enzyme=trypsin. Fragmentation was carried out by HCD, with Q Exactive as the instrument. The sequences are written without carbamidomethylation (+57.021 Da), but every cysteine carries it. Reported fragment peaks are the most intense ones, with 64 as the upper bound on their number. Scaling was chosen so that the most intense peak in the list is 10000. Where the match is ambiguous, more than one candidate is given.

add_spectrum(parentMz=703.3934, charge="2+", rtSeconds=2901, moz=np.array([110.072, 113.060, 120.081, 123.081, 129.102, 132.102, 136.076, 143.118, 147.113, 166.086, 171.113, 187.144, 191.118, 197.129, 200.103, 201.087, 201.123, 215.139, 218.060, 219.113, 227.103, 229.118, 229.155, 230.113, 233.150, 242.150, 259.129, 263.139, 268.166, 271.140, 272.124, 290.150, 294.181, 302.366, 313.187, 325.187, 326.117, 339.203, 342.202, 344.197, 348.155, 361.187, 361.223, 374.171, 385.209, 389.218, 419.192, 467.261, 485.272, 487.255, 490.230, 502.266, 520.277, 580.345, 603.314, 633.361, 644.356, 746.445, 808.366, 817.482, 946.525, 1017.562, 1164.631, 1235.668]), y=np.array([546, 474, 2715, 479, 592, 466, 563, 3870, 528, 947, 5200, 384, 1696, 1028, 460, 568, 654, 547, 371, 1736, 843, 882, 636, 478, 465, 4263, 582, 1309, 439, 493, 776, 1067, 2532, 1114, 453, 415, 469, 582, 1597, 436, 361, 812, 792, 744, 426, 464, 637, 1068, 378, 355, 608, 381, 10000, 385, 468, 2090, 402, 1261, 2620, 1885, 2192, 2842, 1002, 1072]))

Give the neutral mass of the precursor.
1404.772 Da = 2 × (m/z − 1.00728).

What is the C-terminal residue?
K = lysine.

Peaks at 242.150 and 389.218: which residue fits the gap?
Difference 147.068, in line with phenylalanine (F) (residue mass 147.068).

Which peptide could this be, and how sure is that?
AVAFAEALLPEFK
Confidence: 99%

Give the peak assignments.
520.277 y4, 171.113 b2, 242.150 b3, 143.118 a2, 1017.562 y9, 120.081 immonium F, 294.181 y2, 946.525 y8, 633.361 y5, 817.482 y7, 219.113 int AF, 191.118 int AF-CO, 746.445 y6, 1235.668 y11, 290.150 int AFA, 1164.631 y10, 227.103 int PE, 361.223 a4, 272.124 int AEA, 374.171 int PEF, 419.192 int AFAE, 129.102 y1-H2O, 201.087 int AE, 147.113 y1, 389.218 b4, 385.209 int AEAL, 502.266 y4-H2O, 348.155 int FAE, 487.255 int LPEF

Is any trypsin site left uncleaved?
Zero missed sites.